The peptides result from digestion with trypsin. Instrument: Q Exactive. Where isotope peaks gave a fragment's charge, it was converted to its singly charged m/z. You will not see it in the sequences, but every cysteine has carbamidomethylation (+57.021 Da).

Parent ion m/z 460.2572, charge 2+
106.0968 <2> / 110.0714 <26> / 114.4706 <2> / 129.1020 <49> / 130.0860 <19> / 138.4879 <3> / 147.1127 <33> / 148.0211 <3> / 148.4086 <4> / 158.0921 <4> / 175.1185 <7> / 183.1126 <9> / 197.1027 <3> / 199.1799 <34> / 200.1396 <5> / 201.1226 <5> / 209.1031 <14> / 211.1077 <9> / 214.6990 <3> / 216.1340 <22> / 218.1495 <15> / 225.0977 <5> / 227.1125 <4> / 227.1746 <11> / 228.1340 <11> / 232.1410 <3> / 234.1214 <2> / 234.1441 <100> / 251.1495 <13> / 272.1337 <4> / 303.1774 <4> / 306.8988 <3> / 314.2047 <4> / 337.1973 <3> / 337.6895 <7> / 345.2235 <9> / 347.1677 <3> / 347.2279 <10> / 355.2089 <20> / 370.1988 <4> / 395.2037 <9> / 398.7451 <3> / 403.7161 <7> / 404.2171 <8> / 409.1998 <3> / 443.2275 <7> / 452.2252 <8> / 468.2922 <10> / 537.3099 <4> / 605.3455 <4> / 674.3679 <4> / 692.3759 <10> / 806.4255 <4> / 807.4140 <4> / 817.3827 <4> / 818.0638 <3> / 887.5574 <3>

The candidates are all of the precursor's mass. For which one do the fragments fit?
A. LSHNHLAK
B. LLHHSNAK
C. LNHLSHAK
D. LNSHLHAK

Answer: D, LNSHLHAK.

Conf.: secure, 99%
Fragment assignments:
Imm-H: 110.0714
y1-H2O+: 129.1020
y1-NH3+: 130.0860
y1+: 147.1127
a2+: 200.1396
y2-NH3+: 201.1226
b2-NH3+: 211.1077
y2+: 218.1495
b2+: 228.1340
y5++: 303.1774
y3-H2O+: 337.1973
y6-H2O++: 337.6895
y3+: 355.2089
y7-NH3++: 395.2037
y7++: 403.7161
b4+: 452.2252
y4+: 468.2922
y5+: 605.3455
y6-H2O+: 674.3679
y6+: 692.3759
y7+: 806.4255